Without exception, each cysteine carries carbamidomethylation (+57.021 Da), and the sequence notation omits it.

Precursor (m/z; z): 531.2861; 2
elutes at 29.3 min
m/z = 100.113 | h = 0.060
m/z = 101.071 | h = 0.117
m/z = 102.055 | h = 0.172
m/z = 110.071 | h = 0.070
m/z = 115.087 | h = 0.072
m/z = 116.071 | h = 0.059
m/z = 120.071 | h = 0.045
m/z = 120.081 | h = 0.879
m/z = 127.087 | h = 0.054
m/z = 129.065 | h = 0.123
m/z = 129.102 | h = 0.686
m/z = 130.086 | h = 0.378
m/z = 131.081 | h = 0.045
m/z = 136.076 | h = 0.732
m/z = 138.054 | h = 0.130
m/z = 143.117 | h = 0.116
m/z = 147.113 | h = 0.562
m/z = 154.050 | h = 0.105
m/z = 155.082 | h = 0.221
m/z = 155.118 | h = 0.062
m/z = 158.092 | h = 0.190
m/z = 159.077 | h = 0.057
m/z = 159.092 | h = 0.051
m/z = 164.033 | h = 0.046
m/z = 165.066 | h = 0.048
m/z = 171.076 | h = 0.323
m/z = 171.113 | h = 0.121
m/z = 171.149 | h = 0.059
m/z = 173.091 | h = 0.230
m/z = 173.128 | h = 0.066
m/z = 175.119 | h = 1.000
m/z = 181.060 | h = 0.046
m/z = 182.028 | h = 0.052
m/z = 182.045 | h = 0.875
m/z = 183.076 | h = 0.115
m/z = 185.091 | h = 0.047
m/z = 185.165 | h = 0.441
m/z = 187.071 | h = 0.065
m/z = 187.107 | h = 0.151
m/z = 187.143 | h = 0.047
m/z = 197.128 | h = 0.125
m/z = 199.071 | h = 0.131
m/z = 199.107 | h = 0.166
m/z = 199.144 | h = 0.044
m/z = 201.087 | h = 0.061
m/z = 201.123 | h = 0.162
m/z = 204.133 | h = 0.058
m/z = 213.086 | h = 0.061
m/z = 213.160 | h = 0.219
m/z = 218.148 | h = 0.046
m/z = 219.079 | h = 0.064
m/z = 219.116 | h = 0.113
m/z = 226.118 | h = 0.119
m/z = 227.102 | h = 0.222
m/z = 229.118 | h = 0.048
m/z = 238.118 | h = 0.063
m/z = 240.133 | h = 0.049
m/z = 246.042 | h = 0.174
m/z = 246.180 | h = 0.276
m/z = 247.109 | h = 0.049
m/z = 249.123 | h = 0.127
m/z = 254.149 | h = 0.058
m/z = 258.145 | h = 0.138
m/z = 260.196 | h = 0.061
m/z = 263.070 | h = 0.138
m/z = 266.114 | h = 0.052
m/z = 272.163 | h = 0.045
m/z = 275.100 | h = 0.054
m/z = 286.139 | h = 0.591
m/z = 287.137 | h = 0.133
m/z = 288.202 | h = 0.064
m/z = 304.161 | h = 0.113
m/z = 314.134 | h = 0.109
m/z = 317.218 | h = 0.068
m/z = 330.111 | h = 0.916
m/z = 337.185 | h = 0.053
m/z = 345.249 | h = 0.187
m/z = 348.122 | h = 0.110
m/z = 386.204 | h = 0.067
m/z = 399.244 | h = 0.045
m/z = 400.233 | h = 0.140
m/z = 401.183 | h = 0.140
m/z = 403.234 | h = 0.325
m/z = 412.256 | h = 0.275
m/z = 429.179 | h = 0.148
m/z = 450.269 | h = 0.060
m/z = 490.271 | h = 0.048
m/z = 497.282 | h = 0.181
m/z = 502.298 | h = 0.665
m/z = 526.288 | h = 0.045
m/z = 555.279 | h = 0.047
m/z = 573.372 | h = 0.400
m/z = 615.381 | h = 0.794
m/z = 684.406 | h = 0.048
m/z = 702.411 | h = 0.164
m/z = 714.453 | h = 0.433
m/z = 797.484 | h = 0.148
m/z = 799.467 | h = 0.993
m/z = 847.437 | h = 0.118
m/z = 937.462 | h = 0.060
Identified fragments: 175.12 y1 +R, 304.16 y2 +E, 403.23 y3 +V, 502.30 y4 +V, 615.38 y5 +L, 714.45 y6 +V, 201.09 b2 +EA, 348.12 b3 +M(ox), 158.09 y1-NH3, 287.14 y2-NH3, 386.20 y3-NH3, 797.48 y7-CH4SO, 183.08 b2-H2O, 330.11 b3-H2O, 429.18 b4-H2O, 102.06 a1, 173.09 a2
Peptide candidates:
1. EAM(ox)VLVVER 0.99
Molecular formula: C45H80N12O15S
Calculated mass: 1060.5587 Da
Mass error: -1.0 ppm
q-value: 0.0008
Protein match: Uncharacterized protein (PHATRDRAFT_48420, B7G727)
Position in protein: 449-457
Taxon: Phaeodactylum tricornutum

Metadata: The sample was taken from Phaeodactylum tricornutum. Proteolytic enzyme: trypsin. Run on Q Exactive HF, fragmented with HCD.